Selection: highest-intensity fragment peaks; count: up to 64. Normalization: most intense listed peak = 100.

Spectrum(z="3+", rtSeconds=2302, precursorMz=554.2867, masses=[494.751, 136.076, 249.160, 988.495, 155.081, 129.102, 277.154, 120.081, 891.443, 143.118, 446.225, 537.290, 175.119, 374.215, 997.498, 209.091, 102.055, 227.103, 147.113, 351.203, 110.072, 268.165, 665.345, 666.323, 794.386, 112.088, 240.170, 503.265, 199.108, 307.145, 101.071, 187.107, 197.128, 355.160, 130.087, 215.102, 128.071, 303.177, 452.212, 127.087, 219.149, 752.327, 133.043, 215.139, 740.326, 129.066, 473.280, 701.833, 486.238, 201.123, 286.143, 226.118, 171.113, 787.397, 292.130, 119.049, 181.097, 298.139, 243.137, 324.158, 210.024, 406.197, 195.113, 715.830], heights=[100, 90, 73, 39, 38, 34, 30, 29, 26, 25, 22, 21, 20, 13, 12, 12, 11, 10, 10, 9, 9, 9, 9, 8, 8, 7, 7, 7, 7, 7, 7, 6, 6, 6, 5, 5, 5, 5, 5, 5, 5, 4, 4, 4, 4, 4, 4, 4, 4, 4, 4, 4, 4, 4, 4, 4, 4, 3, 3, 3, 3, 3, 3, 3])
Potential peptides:
#1 YLEPGIPPEQPHQR (prob. 0.99)
Theoretical neutral mass: 1659.8369 Da | Bond coverage: 9 of 13 | From protein: Epidermal growth factor receptor kinase substrate 8-like protein 3 (EPS8L3, Q8TE67) | Stretches of unproven order: Y1-L2, P4-I6, P11-H12
Fragment matches:
101.071: Imm-Q
102.055: Imm-E
110.072: Imm-H
112.088: Imm-R-17
127.087: int. PG-28
136.076: Imm-Y
143.118: int. GI-28
155.081: int. PG
171.113: int. GI
175.119: y1
195.113: int. PP
199.108: int. EP-28
209.091: int. EP-18
226.118: int. QP
227.103: int. EP
249.160: a2
268.165: int. PGI
277.154: b2
303.177: y2
324.158: int. PPE
355.160: int. PEQ
406.197: b3
446.225: y7^2
452.212: int. PPEQ
486.238: y8-17^2
494.751: y8^2
537.290: y4
665.345: y5
794.386: y6
891.443: y7
988.495: y8

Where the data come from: Sample from Homo sapiens. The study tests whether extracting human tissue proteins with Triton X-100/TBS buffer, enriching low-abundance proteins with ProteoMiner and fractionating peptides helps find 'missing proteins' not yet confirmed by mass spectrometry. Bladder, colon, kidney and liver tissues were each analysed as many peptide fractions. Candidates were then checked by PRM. The sample: material: colon tissue; method: LC-MS/MS, Q Exactive HF. Enzyme used for proteolysis: trypsin. Acquired with HCD fragmentation.